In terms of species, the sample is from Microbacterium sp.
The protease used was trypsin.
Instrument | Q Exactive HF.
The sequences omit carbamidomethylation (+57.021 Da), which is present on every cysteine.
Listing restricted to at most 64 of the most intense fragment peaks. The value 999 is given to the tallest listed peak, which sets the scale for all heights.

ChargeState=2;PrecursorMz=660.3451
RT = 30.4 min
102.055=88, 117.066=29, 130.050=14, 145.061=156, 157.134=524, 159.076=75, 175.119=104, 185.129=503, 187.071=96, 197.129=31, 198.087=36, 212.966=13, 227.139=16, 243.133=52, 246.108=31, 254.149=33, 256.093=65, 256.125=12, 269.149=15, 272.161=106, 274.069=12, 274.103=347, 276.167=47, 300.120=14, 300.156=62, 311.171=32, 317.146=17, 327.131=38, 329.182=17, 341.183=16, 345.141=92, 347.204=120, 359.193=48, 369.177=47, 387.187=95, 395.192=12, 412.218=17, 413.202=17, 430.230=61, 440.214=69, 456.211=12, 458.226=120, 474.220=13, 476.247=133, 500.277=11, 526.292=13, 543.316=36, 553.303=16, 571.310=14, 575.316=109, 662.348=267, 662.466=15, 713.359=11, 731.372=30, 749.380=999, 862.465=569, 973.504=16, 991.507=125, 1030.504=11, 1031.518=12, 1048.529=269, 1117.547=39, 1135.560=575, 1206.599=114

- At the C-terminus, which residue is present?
  It is arginine (R).

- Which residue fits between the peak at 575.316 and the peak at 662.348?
  The spacing comes out at 87.032. That corresponds to serine (S), residue mass 87.032.

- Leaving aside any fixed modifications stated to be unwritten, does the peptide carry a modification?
  None.

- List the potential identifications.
  LASGEISSVEATR
P(correct): 0.99

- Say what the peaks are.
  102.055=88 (immonium E), 117.066=29 (SG-CO internal), 130.050=14 (?), 145.061=156 (SG internal), 157.134=524 (a(2)), 159.076=75 (AS internal), 175.119=104 (y(1)), 185.129=503 (b(2)), 187.071=96 (GE internal), 197.129=31 (?), 198.087=36 (?), 212.966=13 (?), 227.139=16 (?), 243.133=52 (EI internal), 246.108=31 (?), 254.149=33 (b(3)-H2O), 256.093=65 (SGE-H2O internal), 256.125=12 (?), 269.149=15 (?), 272.161=106 (b(3)), 274.069=12 (?), 274.103=347 (SGE internal), 276.167=47 (y(2)), 300.120=14 (?), 300.156=62 (GEI internal), 311.171=32 (b(4)-H2O), 317.146=17 (?), 327.131=38 (?), 329.182=17 (b(4)), 341.183=16 (?), 345.141=92 (ASGE internal), 347.204=120 (y(3)), 359.193=48 (?), 369.177=47 (?), 387.187=95 (SGEI internal), 395.192=12 (?), 412.218=17 (?), 413.202=17 (?), 430.230=61 (a(5)), 440.214=69 (b(5)-H2O), 456.211=12 (?), 458.226=120 (b(5)), 474.220=13 (?), 476.247=133 (y(4)), 500.277=11 (?), 526.292=13 (?), 543.316=36 (a(6)), 553.303=16 (b(6)-H2O), 571.310=14 (b(6)), 575.316=109 (y(5)), 662.348=267 (y(6)), 662.466=15 (?), 713.359=11 (?), 731.372=30 (y(7)-H2O), 749.380=999 (y(7)), 862.465=569 (y(8)), 973.504=16 (y(9)-H2O), 991.507=125 (y(9)), 1030.504=11 (?), 1031.518=12 (?), 1048.529=269 (y(10)), 1117.547=39 (y(11)-H2O), 1135.560=575 (y(11)), 1206.599=114 (y(12))

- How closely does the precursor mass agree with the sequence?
  The calculated m/z comes out at 660.3437, for an error of +2.1 ppm.

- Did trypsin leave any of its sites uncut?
  No, none.

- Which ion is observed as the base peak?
  m/z 749.380: y(7), the last 7 residues (SSVEATR), charge 1+.